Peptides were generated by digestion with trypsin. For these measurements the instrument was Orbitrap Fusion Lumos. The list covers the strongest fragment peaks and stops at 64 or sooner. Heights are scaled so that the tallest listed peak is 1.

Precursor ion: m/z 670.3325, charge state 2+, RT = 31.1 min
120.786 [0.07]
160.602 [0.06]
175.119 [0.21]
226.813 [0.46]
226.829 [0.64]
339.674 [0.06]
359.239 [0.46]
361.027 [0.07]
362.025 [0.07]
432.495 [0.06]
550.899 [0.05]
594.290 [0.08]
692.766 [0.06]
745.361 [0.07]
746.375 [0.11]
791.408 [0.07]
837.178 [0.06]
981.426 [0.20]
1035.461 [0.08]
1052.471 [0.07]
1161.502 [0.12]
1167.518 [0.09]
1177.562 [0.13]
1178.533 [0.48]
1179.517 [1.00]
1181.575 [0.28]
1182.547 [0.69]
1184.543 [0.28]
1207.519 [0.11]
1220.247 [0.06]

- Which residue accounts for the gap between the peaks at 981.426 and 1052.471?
  The distance between the peaks is 71.045, which fits the residue mass of alanine (A), 71.037.

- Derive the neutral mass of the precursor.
  Mass (neutral) 1338.650 Da, computed as (m/z − 1.00728) × 2.

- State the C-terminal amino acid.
  It is arginine (R).

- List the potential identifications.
  (tmtpro)-C(cam)ETNGDAIR
Conf.: high, 95%

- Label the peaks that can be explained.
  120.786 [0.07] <?>
160.602 [0.06] <?>
175.119 [0.21] <y1>
226.813 [0.46] <?>
226.829 [0.64] <?>
339.674 [0.06] <?>
359.239 [0.46] <y3>
361.027 [0.07] <?>
362.025 [0.07] <?>
432.495 [0.06] <?>
550.899 [0.05] <?>
594.290 [0.08] <b2>
692.766 [0.06] <?>
745.361 [0.07] <?>
746.375 [0.11] <y7>
791.408 [0.07] <?>
837.178 [0.06] <?>
981.426 [0.20] <b6>
1035.461 [0.08] <?>
1052.471 [0.07] <b7>
1161.502 [0.12] <?>
1167.518 [0.09] <?>
1177.562 [0.13] <?>
1178.533 [0.48] <?>
1179.517 [1.00] <?>
1181.575 [0.28] <?>
1182.547 [0.69] <?>
1184.543 [0.28] <?>
1207.519 [0.11] <?>
1220.247 [0.06] <?>

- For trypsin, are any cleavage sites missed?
  No, none.